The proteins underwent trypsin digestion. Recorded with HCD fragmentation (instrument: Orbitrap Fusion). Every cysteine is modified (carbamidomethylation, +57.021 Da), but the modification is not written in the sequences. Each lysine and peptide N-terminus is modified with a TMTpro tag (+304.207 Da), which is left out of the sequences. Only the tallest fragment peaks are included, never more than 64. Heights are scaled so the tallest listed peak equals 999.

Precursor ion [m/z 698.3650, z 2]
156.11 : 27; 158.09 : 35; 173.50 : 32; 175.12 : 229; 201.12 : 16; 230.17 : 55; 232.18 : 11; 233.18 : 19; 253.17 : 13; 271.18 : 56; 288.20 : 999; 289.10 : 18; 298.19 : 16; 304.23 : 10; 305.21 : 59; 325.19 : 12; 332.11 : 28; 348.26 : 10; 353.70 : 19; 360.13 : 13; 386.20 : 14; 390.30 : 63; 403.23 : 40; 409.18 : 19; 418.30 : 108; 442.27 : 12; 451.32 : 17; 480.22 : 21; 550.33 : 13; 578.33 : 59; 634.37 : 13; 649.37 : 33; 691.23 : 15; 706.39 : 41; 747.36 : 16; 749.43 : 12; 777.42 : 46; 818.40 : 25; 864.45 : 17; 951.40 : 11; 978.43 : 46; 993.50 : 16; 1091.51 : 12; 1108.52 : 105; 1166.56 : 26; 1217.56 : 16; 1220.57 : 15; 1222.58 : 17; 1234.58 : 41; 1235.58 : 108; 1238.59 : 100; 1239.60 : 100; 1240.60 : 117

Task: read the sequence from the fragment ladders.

For the precursor at m/z 698.3650 in charge state 2+, the neutral mass is 1394.715 Da.

Beginning at water plus a proton (19.018), read the y ions from the C-terminus:
y1 175.12: +156.10 = R
y2 288.20: +113.08 = L/I
y3 403.23: +115.03 = D
y? 747.36: +344.13 = a gap (residues unknown)
y? 818.40: +71.04 = A
y? 978.43: +160.03 = C(+57.02)
Spacing between the final y ion and MH+: 417.29 = L/I with the terminal +304.21

b ions, from the N-terminus, starting at a proton (1.007):
b1 418.30: +417.29 = L/I with the terminal +304.21
b2 578.33: +160.03 = C(+57.02)
b3 649.37: +71.04 = A
b4 706.39: +57.02 = G
b5 777.42: +71.03 = A
b6 864.45: +87.03 = S
b7 993.50: +129.05 = E
b8 1108.52: +115.02 = D
MH+ less water exceeds the last b ion by 269.19, corresponding to a gap consistent with L/I + R

The spectrum matches LCAGASEDIR, whose calculated mass is 1394.715 Da. The ladders do not distinguish L from I.

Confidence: high, 99%
Ion assignments: y1 (175.12), y2 (288.20), y3 (403.23), y7 (747.36), y8 (818.40), y9 (978.43), b1 (418.30), b2 (578.33), b3 (649.37), b4 (706.39), b5 (777.42), b6 (864.45), b7 (993.50), b8 (1108.52), y1-NH3 (158.09), y2-NH3 (271.18), y3-NH3 (386.20), a1 (390.30), a2 (550.33), a5 (749.43), internal CAG (289.10), internal SED (332.11), internal CAGA (360.13), cleaved tag (305.21)